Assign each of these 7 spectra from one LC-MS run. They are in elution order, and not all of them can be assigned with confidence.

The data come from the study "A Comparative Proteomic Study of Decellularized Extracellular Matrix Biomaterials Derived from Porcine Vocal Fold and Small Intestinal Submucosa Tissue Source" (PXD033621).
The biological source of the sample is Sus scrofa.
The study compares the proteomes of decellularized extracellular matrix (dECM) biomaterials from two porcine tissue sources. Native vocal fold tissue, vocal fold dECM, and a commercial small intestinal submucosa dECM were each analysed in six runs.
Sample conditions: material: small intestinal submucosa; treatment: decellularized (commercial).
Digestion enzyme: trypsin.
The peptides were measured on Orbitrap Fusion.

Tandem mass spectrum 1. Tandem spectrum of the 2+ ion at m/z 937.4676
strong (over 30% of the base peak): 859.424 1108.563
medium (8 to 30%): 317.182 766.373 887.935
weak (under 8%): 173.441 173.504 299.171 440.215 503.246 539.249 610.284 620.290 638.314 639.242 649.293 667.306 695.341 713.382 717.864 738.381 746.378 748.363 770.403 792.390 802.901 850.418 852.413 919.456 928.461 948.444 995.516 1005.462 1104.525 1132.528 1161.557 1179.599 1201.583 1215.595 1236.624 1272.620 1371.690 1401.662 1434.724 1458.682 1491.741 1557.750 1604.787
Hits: {"VGP[Oxidation]P[Oxidation]GPTGAP[Oxidation]GPAGPLGEP[Oxidation]GK": "75%"}
Labelled peaks: 859.42 = y19 2+ | 1108.56 = y12 | 317.18 = y3 | 887.94 = y20 2+ | 766.37 = b9 | 1557.75 = b18 | 1604.79 = y18 | 503.25 = y5 | 770.40 = y8 | 1434.72 = y16 | 1236.62 = y14 | 748.36 = b9-H2O | 713.38 = y7 | 802.90 = y18 2+ | 850.42 = y19-H2O 2+ | 1179.60 = y13 | 746.38 = y17 2+ | 1491.74 = y17 | 1161.56 = b14 | 1104.53 = b13 | 638.31 = b7 | 1371.69 = b16 | 440.22 = b5 | 717.86 = y16 2+ | 928.46 = precursor-H2O 2+ | 995.52 = y11 | 738.38 = a9 | 695.34 = b8 | 299.17 = y3-H2O | 539.25 = internal P[Oxidation]P[Oxidation]GPTG

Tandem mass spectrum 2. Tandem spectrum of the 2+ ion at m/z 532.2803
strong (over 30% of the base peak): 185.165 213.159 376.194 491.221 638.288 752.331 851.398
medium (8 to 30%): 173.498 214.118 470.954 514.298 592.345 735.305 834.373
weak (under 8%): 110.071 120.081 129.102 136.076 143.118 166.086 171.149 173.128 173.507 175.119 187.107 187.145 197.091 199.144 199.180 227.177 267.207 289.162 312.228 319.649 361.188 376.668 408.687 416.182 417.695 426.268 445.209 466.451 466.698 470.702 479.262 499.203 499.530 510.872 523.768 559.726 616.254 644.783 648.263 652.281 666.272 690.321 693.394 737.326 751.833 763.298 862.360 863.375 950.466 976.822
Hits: {"LVVNFN[Deamidated]SNR": "99%"}
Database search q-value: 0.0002
Labelled peaks: 851.40 = y7 | 185.17 = a2 | 752.33 = y6 | 213.16 = b2 | 376.19 = y3 | 491.22 = y4 | 638.29 = y5 | 214.12 = internal VN | 735.31 = y6-NH3 | 834.37 = y7-NH3 | 175.12 = y1 | 312.23 = b3 | 950.47 = y8 | 171.15 = internal VV-CO | 361.19 = internal VNF | 120.08 = immonium F | 417.70 = y7-NH3 2+ | 426.27 = b4 | 376.67 = y6 2+ | 289.16 = y2 | 199.14 = internal VV | 523.77 = precursor-NH3 2+ | 319.65 = y5 2+

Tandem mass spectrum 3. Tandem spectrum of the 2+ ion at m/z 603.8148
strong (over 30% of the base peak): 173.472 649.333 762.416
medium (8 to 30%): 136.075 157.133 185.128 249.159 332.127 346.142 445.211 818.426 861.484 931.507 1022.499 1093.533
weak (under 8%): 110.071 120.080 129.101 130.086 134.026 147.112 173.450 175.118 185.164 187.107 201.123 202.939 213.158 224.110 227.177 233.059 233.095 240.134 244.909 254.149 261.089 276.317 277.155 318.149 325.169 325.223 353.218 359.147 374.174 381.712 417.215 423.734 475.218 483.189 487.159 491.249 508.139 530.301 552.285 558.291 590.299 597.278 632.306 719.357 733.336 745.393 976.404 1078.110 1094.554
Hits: {"IAC[Carboxymethyl]VLPTLM[Dioxidation]R": "90%"}
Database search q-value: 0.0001
Labelled peaks: 649.33 = y5 | 762.42 = y6 | 1022.50 = y8 | 346.14 = b3 | 861.48 = y7 | 157.13 = a2 | 185.13 = b2 | 445.21 = b4 | 332.13 = internal AC[Carboxymethyl]V | 1093.53 = y9 | 261.09 = internal C[Carboxymethyl]V | 233.10 = internal C[Carboxymethyl]V-CO | 417.22 = a4 | 175.12 = y1 | 374.17 = internal C[Carboxymethyl]VL | 381.71 = y6 2+ | 185.16 = internal VL-CO | 530.30 = a5 | 233.06 = internal AC[Carboxymethyl] | 632.31 = y5-NH3 | 318.15 = a3 | 325.17 = y5 2+ | 552.29 = y4 | 745.39 = y6-NH3 | 213.16 = internal VL | 558.29 = b5 | 475.22 = internal PTLM[Dioxidation]

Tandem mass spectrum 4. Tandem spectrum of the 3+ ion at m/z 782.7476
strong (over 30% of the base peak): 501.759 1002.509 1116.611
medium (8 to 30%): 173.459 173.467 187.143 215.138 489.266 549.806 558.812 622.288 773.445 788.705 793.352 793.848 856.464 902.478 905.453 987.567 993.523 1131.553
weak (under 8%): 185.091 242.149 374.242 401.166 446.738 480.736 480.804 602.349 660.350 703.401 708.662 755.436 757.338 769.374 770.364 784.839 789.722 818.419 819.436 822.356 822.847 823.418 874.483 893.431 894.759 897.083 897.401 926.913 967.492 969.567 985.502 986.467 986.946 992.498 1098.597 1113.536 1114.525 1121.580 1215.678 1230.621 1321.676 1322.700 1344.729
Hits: {"TLTGK[Carboxymethyl]TITLEVEPSDTIENVK": "70%"}
Labelled peaks: 1002.51 = y9 | 501.76 = y9 2+ | 1116.61 = b10 | 1131.55 = y10 | 187.14 = a2 | 905.45 = y8 | 558.81 = b10 2+ | 549.81 = b10-H2O 2+ | 489.27 = y4 | 856.46 = b8-H2O | 773.45 = b7 | 215.14 = b2 | 987.57 = b9 | 874.48 = b8 | 818.42 = y7 | 703.40 = y6 | 1113.54 = y10-H2O | 1098.60 = b10-H2O | 1230.62 = y11 | 969.57 = b9-H2O | 755.44 = b7-H2O | 602.35 = y5 | 660.35 = b6 | 1114.53 = y10-NH3 | 185.09 = internal PS | 1215.68 = b11 | 401.17 = internal PSDT | 1344.73 = b12

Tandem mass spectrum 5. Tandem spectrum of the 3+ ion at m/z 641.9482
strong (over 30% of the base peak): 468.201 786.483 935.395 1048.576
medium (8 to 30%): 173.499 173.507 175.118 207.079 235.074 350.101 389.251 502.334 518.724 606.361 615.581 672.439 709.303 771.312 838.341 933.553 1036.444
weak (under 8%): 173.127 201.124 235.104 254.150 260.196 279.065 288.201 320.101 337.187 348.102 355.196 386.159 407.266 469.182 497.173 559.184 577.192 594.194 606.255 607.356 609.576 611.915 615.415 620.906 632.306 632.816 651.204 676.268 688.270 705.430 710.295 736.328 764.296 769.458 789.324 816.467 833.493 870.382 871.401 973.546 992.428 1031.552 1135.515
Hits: {"C[Carboxymethyl]WSPGVTVTPEM[Dioxidation]C[Carboxymethyl]PIR": "90%"}
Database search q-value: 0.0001
Labelled peaks: 935.40 = y7 | 468.20 = y7 2+ | 1036.44 = y8 | 771.31 = b7-H2O | 175.12 = y1 | 838.34 = y6 | 518.72 = y8 2+ | 709.30 = y5 | 320.10 = a2 | 789.32 = b7 | 348.10 = b2 | 1135.52 = y9 | 288.20 = y2 | 254.15 = internal PGV | 688.27 = b6 | 870.38 = b8-H2O | 355.20 = internal PGVT

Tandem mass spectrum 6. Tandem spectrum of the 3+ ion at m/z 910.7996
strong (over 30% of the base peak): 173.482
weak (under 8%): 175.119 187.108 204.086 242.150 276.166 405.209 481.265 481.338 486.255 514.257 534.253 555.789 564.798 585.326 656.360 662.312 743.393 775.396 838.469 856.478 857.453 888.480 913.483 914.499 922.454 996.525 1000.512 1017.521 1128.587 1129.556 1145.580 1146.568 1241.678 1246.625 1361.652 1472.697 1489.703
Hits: {"LAK[Carboxymethyl]DVASLGSQLQDTQELLQEETR": "70%"}
Labelled peaks: 662.31 = y5 | 775.40 = y6 | 1017.52 = y8 | 888.48 = y7 | 534.25 = y4 | 1361.65 = y11 | 1128.59 = b11 | 656.36 = b6 | 1145.58 = y9 | 276.17 = y2 | 1246.63 = y10 | 1489.70 = y12 | 405.21 = y3 | 743.39 = b7 | 856.48 = b8 | 585.33 = b5 | 1241.68 = b12 | 838.47 = b8-H2O | 564.80 = b11 2+ | 1472.70 = y12-NH3 | 486.26 = b4 | 555.79 = b11-H2O 2+ | 175.12 = y1

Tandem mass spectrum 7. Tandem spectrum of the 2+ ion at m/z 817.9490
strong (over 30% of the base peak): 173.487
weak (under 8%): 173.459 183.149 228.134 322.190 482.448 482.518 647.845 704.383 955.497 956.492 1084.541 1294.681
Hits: {"INLPIQTFSALN[Deamidated]FR": "45%", "INLPIQ[Deamidated]TFSALNFR": "40%"}
Labelled peaks under the best match: 1294.68 = y11 | 228.13 = b2 | 1084.54 = y9 | 647.85 = y11 2+ | 956.49 = y8 | 704.38 = y12 2+ | 322.19 = y2